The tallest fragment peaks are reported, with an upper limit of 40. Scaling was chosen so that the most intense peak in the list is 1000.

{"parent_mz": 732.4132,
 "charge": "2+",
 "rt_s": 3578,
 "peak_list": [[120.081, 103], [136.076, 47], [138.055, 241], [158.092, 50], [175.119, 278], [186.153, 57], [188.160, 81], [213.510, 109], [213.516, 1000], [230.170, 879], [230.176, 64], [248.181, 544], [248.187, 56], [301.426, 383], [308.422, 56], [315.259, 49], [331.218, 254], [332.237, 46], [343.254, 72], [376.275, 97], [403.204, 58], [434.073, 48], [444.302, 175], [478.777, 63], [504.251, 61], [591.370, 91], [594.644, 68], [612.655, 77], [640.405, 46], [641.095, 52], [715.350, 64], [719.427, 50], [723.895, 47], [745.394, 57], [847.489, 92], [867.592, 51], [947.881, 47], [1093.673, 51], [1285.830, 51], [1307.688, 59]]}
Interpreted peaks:
m/z 230.170: cleaved tag
m/z 175.119: y1
m/z 331.218: b1
m/z 444.302: b2
m/z 120.081: F immonium
m/z 847.489: b5
m/z 591.370: b3
m/z 504.251: y4
m/z 403.204: y3
m/z 745.394: y6
m/z 158.092: y1-NH3
m/z 719.427: b4
m/z 723.895: precursor-NH3++
Interpretation: [TMT6plex]-TIFQQITNNR (confidence 99%)
Mods: a TMT 6/10/11-plex tag on the N-terminus | Molecular formula: C61[13C]4H107N18[15N]O19 | Theoretical neutral mass: 1462.8095 Da | Mass error: +1.6 ppm | Matched intensity: 38% | Bond coverage: 8 of 9 | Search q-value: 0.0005 | Organism: Mus musculus | Order not fixed by the main ion series: none

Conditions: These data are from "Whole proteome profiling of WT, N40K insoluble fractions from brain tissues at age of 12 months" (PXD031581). The sample was taken from Mus musculus. Conditions of this sample: run type: fraction series; material: hippocampus; time: 12 months of age; extract: RIPA-insoluble fraction (8 M urea, 2% SDS); tmt mix: wild type and N40K transgenic; fraction: 29. Protein digestion was performed with trypsin. Data were collected with HCD fragmentation on Q Exactive HF.